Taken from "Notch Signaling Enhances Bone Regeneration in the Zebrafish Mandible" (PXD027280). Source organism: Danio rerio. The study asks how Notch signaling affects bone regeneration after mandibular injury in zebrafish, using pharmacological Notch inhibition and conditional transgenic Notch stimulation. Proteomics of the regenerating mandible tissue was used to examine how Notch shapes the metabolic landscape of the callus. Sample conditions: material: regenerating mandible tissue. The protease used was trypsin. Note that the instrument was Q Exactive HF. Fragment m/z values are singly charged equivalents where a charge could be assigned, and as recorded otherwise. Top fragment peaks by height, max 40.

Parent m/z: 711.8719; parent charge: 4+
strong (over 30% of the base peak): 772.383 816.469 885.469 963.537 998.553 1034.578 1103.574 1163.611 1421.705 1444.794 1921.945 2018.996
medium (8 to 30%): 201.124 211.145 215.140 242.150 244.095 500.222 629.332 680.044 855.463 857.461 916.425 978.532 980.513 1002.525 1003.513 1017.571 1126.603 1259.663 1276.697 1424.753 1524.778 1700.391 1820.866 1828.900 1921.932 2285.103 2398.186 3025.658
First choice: KGTLEDQIIQC[Carbamidomethyl]NPALEAFGNAK[Carbamidomethyl]TIR - 0.35; another sequence or form - 0.65
Ions assigned: y7 = 816.469 | y8 +F = 963.537 | y9 +A = 1034.578 | y10 +E = 1163.611 | y11 +L = 1276.697 | y13 +PA = 1444.794 | y17 2+ = 980.513 | b7 = 772.383 | b8 +I = 885.469 | b9 +I = 998.553 | b10 +Q = 1126.603 | y16-H2O = 1828.900 | int. TL = 215.140 | int. QI = 242.150 | int. DQ = 244.095 | int. PALEAF = 629.332